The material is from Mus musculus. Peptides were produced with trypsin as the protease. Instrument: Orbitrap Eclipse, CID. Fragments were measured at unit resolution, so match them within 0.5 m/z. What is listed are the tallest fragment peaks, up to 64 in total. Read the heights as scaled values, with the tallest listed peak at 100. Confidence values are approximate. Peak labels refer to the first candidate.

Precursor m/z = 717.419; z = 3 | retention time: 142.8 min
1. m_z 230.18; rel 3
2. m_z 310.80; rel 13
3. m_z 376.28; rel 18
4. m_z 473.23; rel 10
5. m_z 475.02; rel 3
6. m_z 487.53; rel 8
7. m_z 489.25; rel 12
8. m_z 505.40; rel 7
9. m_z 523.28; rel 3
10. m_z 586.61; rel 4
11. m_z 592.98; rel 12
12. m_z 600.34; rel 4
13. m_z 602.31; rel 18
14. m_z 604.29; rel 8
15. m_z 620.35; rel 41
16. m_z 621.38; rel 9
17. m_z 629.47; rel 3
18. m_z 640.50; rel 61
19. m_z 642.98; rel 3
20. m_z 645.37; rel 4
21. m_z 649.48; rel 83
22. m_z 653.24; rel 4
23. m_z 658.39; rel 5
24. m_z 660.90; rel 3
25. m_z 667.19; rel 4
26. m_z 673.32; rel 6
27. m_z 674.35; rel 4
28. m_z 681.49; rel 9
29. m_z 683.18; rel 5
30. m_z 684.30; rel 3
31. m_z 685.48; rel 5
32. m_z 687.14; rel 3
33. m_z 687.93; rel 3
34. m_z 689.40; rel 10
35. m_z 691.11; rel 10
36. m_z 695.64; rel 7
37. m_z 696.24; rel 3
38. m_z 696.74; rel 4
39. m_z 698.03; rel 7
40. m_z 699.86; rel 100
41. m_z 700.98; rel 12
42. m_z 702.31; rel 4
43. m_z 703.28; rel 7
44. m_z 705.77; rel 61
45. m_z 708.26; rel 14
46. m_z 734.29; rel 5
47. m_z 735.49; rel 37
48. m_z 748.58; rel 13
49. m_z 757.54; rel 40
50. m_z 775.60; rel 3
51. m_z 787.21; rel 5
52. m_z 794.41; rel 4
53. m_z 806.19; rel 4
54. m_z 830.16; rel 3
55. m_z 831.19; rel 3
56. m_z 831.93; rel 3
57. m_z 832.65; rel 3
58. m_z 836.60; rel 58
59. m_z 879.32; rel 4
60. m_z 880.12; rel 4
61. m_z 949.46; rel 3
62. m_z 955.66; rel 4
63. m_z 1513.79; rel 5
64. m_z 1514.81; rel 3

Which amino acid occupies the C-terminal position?
Lysine, i.e. K.

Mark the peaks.
mz,ion
376.28,y1
489.25,y2
602.31,y3
836.60,y5
949.46,y6
473.23,b2

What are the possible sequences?
[+229.1629]-NEAK[+229.1629]NDALSM[+15.9949]IIK[+229.1629] 95%

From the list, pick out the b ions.
b2.